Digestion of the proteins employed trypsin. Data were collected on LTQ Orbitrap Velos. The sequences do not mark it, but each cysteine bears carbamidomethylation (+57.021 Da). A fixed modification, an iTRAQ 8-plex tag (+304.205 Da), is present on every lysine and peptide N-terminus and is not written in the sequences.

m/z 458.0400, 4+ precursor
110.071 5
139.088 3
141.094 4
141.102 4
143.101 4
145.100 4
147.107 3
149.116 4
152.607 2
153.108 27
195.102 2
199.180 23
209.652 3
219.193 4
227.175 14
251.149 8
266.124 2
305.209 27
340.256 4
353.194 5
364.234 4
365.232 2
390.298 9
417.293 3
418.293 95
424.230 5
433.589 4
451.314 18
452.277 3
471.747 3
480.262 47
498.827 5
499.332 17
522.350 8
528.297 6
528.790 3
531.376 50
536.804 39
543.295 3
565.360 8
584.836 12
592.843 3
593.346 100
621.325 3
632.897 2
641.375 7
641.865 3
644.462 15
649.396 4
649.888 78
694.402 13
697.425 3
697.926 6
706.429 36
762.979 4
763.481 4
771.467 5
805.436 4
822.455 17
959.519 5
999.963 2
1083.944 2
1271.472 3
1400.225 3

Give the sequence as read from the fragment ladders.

At charge 4+, a precursor m/z of 458.0400 gives a neutral mass of 1828.131 Da.

With water plus a proton (19.018) as the starting point, the y ladder from the C-terminus reads:
y1 451.314: +432.296 = K(+304.21)
y2 565.360: +114.046 = N
y3 694.402: +129.042 = E
y4 822.455: +128.053 = Q
y5 959.519: +137.064 = H
Step from the last y ion to MH+: 869.62 = an unassigned stretch

b series | from N-terminus | start H+ (1.007):
b1 418.293: +417.286 = L/I with the terminal +304.21
b2 531.376: +113.083 = L/I
b3 644.462: +113.086 = L/I

Across the two ladders, b 644.462 to the complement of y 959.519: 226.16 = perhaps L/I + L/I

From these steps alone: LLL<226.16>HQENK. Each L may be isoleucine.

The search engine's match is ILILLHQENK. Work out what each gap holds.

Gap 226.16 -> LL (226.168)
The whole peptide comes to 1828.140 Da, against 1828.131 measured.

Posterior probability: 99%
Annotation: 593.346 -> y(7)(2+) | 418.293 -> b(1) | 649.888 -> y(8)(2+) | 531.376 -> b(2) | 480.262 -> y(5)(2+) | 536.804 -> y(6)(2+) | 706.429 -> y(9)(2+) | 305.209 -> whole tag | 199.180 -> int. LI-CO | 451.314 -> y(1) | 822.455 -> y(4) | 644.462 -> b(3) | 227.175 -> int. LI | 694.402 -> y(3) | 584.836 -> y(7)-NH3(2+) | 390.298 -> a(1) | 251.149 -> int. LH | 565.360 -> y(2) | 641.375 -> y(8)-NH3(2+) | 528.297 -> y(6)-NH3(2+) | 697.926 -> y(9)-NH3(2+) | 959.519 -> y(5) | 110.071 -> Imm-H | 364.234 -> int. LLH | 805.436 -> y(4)-NH3 | 433.589 -> y(8)(3+) | 340.256 -> int. LIL | 471.747 -> y(5)-NH3(2+) | 697.425 -> y(9)-H2O(2+) | 632.897 -> b(8)(2+) | 266.124 -> int. HQ